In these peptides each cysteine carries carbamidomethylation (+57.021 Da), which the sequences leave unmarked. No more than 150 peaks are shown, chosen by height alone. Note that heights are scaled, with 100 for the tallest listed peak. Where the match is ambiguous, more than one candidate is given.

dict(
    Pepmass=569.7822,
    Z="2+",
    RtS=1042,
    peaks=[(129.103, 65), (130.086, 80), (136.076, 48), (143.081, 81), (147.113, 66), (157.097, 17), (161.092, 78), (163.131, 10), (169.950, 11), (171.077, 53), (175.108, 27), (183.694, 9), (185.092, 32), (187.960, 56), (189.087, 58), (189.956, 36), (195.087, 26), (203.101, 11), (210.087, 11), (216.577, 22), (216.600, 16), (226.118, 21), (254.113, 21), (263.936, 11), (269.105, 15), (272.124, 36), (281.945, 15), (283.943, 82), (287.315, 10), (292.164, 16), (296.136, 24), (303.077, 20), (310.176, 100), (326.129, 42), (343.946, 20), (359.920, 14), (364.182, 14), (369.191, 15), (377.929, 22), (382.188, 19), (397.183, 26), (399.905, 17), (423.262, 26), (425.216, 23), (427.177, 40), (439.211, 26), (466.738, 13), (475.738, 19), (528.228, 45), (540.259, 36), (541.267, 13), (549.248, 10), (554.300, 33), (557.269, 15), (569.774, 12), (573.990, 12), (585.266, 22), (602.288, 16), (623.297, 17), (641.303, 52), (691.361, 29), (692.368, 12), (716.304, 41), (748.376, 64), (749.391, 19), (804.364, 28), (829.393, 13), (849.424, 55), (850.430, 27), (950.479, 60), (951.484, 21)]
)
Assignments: 129.10 y1-H2O, 130.09 y1-NH3, 136.08 immonium Y, 147.11 y1, 161.09 a2, 171.08 b2-H2O, 175.11 int. TT-CO, 185.09 int. TT-H2O, 189.09 b2, 195.09 int. GH, 203.10 int. TT, 269.11 int. HM, 272.12 b3-H2O, 292.16 y2-H2O, 296.14 int. TGH, 310.18 y2, 326.13 int. GHM, 382.19 int. HMI, 397.18 int. TTGH, 423.26 y3, 425.22 y7 2+, 427.18 int. TGHM, 439.21 int. GHMI, 466.74 y8-H2O 2+, 475.74 y8 2+, 554.30 y4, 557.27 a6, 585.27 b6, 691.36 y5, 692.37 y5 13C, 716.30 b7, 748.38 y6, 829.39 b8, 849.42 y7, 850.43 y7 13C, 950.48 y8, 951.48 y8 13C
Potential peptides:
- STTTGHMIYK (99%)
Formula: C49H79N13O16S
Monoisotopic mass: 1137.5488 Da
Error: +0.9 ppm
Bonds covered: 8 of 9
Neutral mass: 1137.550 Da

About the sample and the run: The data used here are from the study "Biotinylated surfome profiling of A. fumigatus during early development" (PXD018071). Source species: Aspergillus fumigatus CEA10. Conditions of this sample: strain: CEA10; extract: SDS buffer extract. The protein sample was treated with trypsin for digestion. Instrument of acquisition: Q Exactive HF.